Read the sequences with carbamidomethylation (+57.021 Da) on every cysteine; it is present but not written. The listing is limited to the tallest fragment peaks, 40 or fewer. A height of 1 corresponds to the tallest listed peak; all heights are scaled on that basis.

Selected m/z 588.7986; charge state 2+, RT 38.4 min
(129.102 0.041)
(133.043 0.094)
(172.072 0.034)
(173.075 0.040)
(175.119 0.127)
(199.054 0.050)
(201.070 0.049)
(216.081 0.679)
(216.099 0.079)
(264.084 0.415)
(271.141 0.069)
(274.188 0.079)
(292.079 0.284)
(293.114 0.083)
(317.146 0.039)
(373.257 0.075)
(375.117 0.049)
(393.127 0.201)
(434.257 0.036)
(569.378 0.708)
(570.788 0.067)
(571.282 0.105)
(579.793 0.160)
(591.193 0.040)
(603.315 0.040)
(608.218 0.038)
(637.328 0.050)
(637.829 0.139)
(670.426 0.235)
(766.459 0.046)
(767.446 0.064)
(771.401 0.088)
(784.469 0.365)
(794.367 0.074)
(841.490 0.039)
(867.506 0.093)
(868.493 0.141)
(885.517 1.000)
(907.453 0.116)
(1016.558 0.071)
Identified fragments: 175.12 (y(1) +R), 274.19 (y(2) +V), 373.26 (y(3) +V), 569.38 (y(5) +PV), 670.43 (y(6) +T), 784.47 (y(7) +N), 885.52 (y(8) +T), 1016.56 (y(9) +M), 292.08 (b(2) +CM), 393.13 (b(3) +T), 608.22 (b(5) +NT), 766.46 (y(7)-H2O), 767.45 (y(7)-NH3), 867.51 (y(8)-H2O), 868.49 (y(8)-NH3), 434.26 (y(8)-H2O^2), 375.12 (b(3)-H2O), 591.19 (b(5)-NH3), 133.04 (a(1)), 264.08 (a(2)), 579.79 (parent-H2O^2), 216.10 (internal TN), 317.15 (internal TNT)
Top candidate: CMTNTPVVVR
Conf.: 0.99
PTMs: only the fixed ones; Molecular formula: C48H85N15O15S2; Precursor mass error: +3.0 ppm; Intensity explained: 72%; Backbone bonds with an ion: 8 of 9; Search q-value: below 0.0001; Neutral mass: 1175.583 Da; Residues the ladder does not order: P6-V7

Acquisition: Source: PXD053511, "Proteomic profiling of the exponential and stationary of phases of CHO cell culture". The analysed material came from Cricetulus griseus. Experimental condition: strain: CHO-K1GS (non-antibody producing); material: cell pellet; medium: CD FortiCHO with 4 mM L-glutamine; treatment: cycloheximide before harvest; dose: 100 µg/ml for 5 min; time: 96 h (exponential phase). Proteolysis was carried out with trypsin. How were the spectra acquired? On Orbitrap Eclipse, using HCD.